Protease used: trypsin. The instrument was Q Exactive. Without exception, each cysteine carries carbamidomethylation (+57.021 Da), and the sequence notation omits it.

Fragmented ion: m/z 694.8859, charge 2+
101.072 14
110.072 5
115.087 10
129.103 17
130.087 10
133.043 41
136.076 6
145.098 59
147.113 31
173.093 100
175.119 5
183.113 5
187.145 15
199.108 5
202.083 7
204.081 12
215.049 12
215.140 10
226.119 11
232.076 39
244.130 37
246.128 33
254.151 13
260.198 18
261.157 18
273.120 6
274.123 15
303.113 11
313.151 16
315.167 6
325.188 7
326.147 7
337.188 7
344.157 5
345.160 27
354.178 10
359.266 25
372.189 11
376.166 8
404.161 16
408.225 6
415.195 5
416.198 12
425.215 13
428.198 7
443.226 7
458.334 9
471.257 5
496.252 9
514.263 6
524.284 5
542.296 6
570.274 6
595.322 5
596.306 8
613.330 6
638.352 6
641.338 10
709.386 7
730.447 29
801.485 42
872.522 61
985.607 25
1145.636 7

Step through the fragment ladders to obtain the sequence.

The precursor at m/z 694.8859, charge 2+, has a neutral mass of 1387.757 Da.

y ladder (C-terminus first), start = water + proton (19.018):
y1 147.113: +128.095 = K
y2 260.198: +113.085 = L/I
y3 359.266: +99.068 = V
y4 458.334: +99.068 = V
y? 730.447: +272.113 = unidentified residues
y? 801.485: +71.038 = A
y? 872.522: +71.037 = A
y? 985.607: +113.085 = L/I
y? 1145.636: +160.029 = C(+57.02)
Gap from the last y ion to MH+: 243.13 = a gap that may be D + K, or R + S (this step gives no order)

b ions, from the N-terminus, starting at a proton (1.007):
b2 173.093: +172.086 = a gap that may be A + T (this step gives no order)
b3 244.130: +71.037 = A
b4 404.161: +160.031 = C(+57.02)

What the steps support is <gap 172.086>ACLAA<gap 272.113>VVLK; they leave the rest open. Leu and Ile weigh the same, so both are written L.

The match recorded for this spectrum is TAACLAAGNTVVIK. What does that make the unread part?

172.086 = TA (calculated 172.085)
272.113 = GNT (calculated 272.112)
Calculated mass 1387.749 Da; observed 1387.757 Da.

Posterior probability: 99%
Fragment annotation: y1-H2O = 129.103, y1-NH3 = 130.087, imm C(cam) = 133.043, a2 = 145.098, y1 = 147.113, b2 = 173.093, int AC-CO = 204.081, b3-H2O = 226.119, int AC = 232.076, b3 = 244.130, int CL-CO = 246.128, y2 = 260.198, int GNT = 273.120, int CL = 274.123, int AAC = 303.113, int NTV = 315.167, int AGNT = 344.157, int ACL = 345.160, y3 = 359.266, int GNTV = 372.189, a4 = 376.166, b4 = 404.161, int AACL = 416.198, y4 = 458.334, b6-H2O = 570.274, y7 = 730.447, y8 = 801.485, y9 = 872.522, y10 = 985.607, y11 = 1145.636